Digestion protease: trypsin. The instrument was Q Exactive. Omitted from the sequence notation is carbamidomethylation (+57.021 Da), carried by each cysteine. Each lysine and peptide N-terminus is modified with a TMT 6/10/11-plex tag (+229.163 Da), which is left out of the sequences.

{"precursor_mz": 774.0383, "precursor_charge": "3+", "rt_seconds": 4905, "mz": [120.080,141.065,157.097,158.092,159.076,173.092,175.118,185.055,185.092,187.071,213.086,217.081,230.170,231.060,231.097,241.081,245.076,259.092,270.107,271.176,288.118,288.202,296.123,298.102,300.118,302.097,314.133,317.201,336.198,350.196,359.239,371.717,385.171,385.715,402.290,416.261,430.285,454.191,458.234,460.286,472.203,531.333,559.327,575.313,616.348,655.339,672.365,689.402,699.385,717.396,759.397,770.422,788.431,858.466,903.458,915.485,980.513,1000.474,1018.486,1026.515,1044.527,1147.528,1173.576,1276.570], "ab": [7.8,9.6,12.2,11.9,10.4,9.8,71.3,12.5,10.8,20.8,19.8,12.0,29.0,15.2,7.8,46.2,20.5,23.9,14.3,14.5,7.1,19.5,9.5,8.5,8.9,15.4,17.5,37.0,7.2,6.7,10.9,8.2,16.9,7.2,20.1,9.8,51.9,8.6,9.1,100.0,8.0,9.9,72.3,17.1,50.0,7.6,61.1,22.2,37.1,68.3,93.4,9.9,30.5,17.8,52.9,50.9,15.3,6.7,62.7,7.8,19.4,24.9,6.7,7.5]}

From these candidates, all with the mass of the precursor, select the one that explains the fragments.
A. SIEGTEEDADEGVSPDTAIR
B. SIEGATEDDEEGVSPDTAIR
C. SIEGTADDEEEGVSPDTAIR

It is C, SIEGTADDEEEGVSPDTAIR. For the b and y ions, the match counts are 16 for A, 18 for B and 21 for C.

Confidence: high, 99%
Explained peaks: y1 +R 175.118; y2 +I 288.202; y3 +A 359.239; y4 +T 460.286; y5 +D 575.313; y6 +P 672.365; y7 +S 759.397; y8 +V 858.466; y9 +G 915.485; y10 +E 1044.527; y11 +E 1173.576; b1 +S 317.201; b2 +I 430.285; b3 +E 559.327; b4 +G 616.348; b5 +T 717.396; b6 +A 788.431; b7 +D 903.458; b8 +D 1018.486; b9 +E 1147.528; b10 +E 1276.570; y1-NH3 158.092; y2-NH3 271.176; y6-NH3 655.339; y10-H2O 1026.515; b5-H2O 699.385; b6-H2O 770.422; b8-H2O 1000.474; a2 402.290; a3 531.333; a5 689.402; internal GT-H2O 141.065; internal GV 157.097; internal GT 159.076; internal TA 173.092; internal SP 185.092; internal EG 187.071; internal PD 213.086; internal DT 217.081; internal DD 231.060; internal EE-CO 231.097; internal EE-H2O 241.081; internal DE 245.076; internal EE 259.092; internal EGT-H2O 270.107; internal EGT 288.118; internal PDT-H2O 296.123; internal SPD 300.118; internal ADD 302.097; internal PDT 314.133; internal PDTA 385.171; whole tag 230.170